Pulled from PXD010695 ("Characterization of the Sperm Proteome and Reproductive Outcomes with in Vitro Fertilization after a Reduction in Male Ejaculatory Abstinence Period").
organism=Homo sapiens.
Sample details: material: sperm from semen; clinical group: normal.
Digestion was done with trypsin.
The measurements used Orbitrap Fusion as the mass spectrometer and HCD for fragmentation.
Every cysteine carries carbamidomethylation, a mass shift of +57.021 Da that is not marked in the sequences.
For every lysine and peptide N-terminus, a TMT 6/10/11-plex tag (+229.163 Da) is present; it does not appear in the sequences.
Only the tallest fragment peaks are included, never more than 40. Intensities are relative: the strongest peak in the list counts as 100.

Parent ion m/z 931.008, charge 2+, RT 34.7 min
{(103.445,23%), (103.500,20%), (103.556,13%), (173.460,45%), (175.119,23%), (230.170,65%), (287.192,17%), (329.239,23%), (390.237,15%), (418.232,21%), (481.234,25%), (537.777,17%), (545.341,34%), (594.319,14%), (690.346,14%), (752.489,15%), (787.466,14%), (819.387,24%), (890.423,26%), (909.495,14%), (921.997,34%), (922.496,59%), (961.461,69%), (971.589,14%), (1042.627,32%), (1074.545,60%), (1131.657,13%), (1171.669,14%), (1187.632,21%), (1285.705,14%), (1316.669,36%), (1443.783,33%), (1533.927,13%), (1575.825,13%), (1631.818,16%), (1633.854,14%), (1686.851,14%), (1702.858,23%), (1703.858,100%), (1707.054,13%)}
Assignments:
175.119	y1
545.341	y5
787.466	y7
971.589	y9
1042.627	y10
1171.669	y11
1285.705	y12
1443.783	y14
287.192	b1
418.232	b2
690.346	b5
819.387	b6
890.423	b7
961.461	b8
1074.545	b9
1187.632	b10
1316.669	b11
390.237	a2
921.997	precursor-H2O²⁺
922.496	precursor-NH3²⁺
230.170	intact tag
Sequence: GMGTNEAAIIEILSGR, 99%
Modified residues: only the fixed ones
Formula: C76[13C]4H138N21[15N]O26S
Theoretical neutral mass: 1859.9978 Da
Intensity explained: 60%
Bond coverage: 11 of 15
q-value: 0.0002
Taxon: Homo sapiens
Precursor neutral mass: 1860.001 Da
Residues the ladder does not order: G3-T4, I12-G15